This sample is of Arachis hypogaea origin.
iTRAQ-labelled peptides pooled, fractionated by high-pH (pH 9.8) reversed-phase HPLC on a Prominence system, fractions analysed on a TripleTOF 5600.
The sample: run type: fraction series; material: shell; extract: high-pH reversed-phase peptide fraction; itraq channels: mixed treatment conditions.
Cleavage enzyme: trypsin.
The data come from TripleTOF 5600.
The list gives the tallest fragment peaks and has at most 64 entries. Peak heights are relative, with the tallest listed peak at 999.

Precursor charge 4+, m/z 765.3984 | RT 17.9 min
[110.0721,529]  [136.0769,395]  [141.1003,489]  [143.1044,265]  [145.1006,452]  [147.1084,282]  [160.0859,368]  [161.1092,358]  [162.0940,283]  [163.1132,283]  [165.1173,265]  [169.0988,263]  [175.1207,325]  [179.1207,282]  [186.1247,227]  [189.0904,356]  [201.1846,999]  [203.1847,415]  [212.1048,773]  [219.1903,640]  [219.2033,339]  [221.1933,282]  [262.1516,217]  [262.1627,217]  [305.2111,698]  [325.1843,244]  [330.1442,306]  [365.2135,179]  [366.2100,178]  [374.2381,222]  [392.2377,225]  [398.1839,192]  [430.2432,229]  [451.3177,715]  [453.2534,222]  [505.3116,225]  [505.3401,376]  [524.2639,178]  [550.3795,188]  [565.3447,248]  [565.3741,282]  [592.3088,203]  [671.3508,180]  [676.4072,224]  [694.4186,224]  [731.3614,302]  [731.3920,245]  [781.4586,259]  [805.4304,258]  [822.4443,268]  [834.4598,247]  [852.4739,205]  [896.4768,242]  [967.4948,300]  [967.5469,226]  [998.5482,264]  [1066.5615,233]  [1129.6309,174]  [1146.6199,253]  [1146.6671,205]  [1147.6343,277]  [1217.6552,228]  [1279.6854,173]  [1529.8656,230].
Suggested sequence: K[iTRAQ8plex]YGQDAVNVGDEGGFAPNIQENK[iTRAQ8plex] 90%
Molecular formula: C119[13C]14H208N36[15N]2O44
Mass error: +0.9 ppm
Explained intensity: 19%
Cleavages seen: 6 of 22
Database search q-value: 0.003
Stretches of unproven order: K1-Q4, A6-V9, G10-F15, P17-N22
Ions assigned: 136.0769 -> immonium Y | 305.2111 -> tag ion | 451.3177 -> y1 | 731.3920 -> y11-NH3²⁺ | 781.4586 -> b4 | 805.4304 -> y4-NH3 | 896.4768 -> b5 | 1129.6309 -> y7-NH3 | 1146.6199 -> y7 | 1217.6552 -> y8 | 1279.6854 -> b9